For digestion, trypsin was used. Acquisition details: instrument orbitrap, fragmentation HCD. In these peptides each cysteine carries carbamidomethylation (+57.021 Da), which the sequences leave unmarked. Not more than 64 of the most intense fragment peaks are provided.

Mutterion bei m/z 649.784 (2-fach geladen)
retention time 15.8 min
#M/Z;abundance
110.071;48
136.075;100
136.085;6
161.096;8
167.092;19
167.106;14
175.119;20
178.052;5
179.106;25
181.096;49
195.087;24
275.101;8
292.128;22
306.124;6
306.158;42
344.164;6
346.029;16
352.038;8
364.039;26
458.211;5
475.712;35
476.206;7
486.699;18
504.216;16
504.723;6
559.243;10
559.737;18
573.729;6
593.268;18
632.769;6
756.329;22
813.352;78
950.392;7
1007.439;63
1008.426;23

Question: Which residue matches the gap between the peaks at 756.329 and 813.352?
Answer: Here the gap is 57.023, a match for glycine (G) with its residue mass of 57.021.

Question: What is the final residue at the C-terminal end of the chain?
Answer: Residue: arginine (R).

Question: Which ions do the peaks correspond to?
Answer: 175.119 y1 +R, 306.158 y2 +M, 593.268 y5 +GTE, 756.329 y6 +Y, 813.352 y7 +G, 475.712 y8 2+ +H, 1007.439 y9 +G, 504.216 y9 2+, 292.128 b2 +YQ, 559.243 y10-H2O 2+, 559.737 y10-NH3 2+, 275.101 b2-NH3, 167.092 int GH-CO, 195.087 int GH, 110.071 immonium H, 136.075 immonium Y

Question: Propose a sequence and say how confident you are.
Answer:
- YQGHGYGTEMR - 0.99

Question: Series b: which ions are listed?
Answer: b2.

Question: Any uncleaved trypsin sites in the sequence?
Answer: Zero.